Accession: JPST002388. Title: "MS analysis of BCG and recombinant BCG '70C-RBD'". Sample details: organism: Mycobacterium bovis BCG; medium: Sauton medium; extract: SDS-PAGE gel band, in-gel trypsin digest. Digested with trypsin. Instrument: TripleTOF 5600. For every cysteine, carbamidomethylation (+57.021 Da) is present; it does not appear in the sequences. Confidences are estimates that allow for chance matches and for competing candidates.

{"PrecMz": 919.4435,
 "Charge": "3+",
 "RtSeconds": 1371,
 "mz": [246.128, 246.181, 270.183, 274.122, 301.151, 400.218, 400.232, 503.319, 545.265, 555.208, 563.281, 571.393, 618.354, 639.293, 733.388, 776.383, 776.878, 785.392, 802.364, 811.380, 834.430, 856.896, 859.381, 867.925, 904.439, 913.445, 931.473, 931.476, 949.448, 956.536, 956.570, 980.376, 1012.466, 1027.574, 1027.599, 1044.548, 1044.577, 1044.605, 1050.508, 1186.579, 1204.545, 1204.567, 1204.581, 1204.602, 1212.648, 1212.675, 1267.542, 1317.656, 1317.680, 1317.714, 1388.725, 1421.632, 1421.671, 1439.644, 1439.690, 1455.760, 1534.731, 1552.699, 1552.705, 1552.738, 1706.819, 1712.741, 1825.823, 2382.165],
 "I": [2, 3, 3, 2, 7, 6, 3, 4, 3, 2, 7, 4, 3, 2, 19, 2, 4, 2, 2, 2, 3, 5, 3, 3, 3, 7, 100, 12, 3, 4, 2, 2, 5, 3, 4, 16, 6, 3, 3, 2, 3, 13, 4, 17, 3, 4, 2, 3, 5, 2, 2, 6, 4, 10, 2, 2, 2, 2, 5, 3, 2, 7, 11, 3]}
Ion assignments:
int LC-28: 246.128
y2: 246.181
int LC: 274.122
b3: 301.151
b4: 400.218
y5: 503.319
b5-18: 545.265
b5: 563.281
y6: 618.354
b7: 733.388
y8: 834.430
y17(2+): 904.439
parent-18(3+): 913.445
y9: 931.473
b9: 949.448
y19(2+): 1012.466
y10: 1044.548
b10: 1050.508
y11-18: 1186.579
y11: 1204.581
b12: 1267.542
y12: 1317.680
y13: 1388.725
b14-18: 1421.632
b14: 1439.644
b15-18: 1534.731
b15: 1552.738
y16: 1706.819
b16: 1712.741
b17: 1825.823
Shortlist:
1) TAQVYGLSETGCTALCLPTDDGSIVK	0.99
Error: +1.5 ppm
Bonds covered: 16 of 25
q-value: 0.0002
Observed mass: 2755.309 Da
Order not fixed by the main ion series: T1-Q3, G6-L7, S8-E9, G11-C12, T19-D20, G22-I24, V25-K26